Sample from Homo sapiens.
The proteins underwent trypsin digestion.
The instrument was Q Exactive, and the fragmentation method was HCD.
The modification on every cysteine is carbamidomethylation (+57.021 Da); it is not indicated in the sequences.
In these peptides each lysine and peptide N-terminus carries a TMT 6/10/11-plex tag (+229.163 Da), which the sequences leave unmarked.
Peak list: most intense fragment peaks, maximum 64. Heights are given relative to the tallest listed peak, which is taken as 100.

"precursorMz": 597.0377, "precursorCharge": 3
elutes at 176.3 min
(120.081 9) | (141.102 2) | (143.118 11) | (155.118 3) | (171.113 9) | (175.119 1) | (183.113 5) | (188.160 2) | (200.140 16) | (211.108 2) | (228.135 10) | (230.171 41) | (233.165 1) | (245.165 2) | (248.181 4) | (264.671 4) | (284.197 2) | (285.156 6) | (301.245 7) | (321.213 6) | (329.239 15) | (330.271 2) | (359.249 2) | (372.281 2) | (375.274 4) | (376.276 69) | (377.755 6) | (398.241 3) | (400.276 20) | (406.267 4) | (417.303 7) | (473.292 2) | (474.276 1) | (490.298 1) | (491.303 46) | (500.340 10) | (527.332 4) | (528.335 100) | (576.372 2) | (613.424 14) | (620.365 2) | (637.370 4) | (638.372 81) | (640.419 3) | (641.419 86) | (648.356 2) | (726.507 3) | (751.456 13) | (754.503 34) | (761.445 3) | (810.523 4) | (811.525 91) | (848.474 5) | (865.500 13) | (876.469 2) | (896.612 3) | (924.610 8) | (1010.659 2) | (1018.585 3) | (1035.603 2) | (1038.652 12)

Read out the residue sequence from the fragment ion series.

Converting the precursor at m/z 597.0377 (3+) to neutral mass gives 1788.091 Da.

From a start of water plus a proton (19.018), the y ions read from the C-terminal end:
y1 376.276: +357.258 = K(+229.16)
y2 491.303: +115.027 = D
y3 638.372: +147.069 = F
y4 751.456: +113.084 = L/I
y5 865.500: +114.044 = N
y7 1035.603: +170.103 = maybe A + V, or G + L/I; order not shown
The whole peptide (MH+) lies 753.50 above the last y ion, matching residues not identified by this step

b series, reading in from the N-terminus, initial value a proton (1.007):
b1 329.239: +328.232 = V with the terminal +229.16
b2 400.276: +71.037 = A
b3 528.335: +128.059 = Q
b4 641.419: +113.084 = L/I
b5 754.503: +113.084 = L/I
b6 811.525: +57.022 = G
b7 924.610: +113.085 = L/I
b8 1038.652: +114.042 = N

Calculated mass 1788.092 Da; matched peptide VAQILGINIFDK. The ladders do not distinguish L from I.

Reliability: almost certain
Labelled peaks: {"120.081": "imm. F", "143.118": "internal LG-CO", "171.113": "internal LG", "200.140": "internal IN-CO", "228.135": "internal IN", "230.171": "intact tag", "284.197": "internal ILG", "285.156": "internal GIN", "301.245": "a1", "329.239": "b1", "359.249": "y1-NH3", "372.281": "a2", "376.276": "y1", "398.241": "internal LGIN", "400.276": "b2", "473.292": "y2-H2O", "474.276": "y2-NH3", "491.303": "y2", "500.340": "a3", "528.335": "b3", "613.424": "a4", "620.365": "y3-H2O", "638.372": "y3", "641.419": "b4", "726.507": "a5", "751.456": "y4", "754.503": "b5", "811.525": "b6", "848.474": "y5-NH3", "865.500": "y5", "896.612": "a7", "924.610": "b7", "1010.659": "a8", "1018.585": "y7-NH3", "1035.603": "y7", "1038.652": "b8"}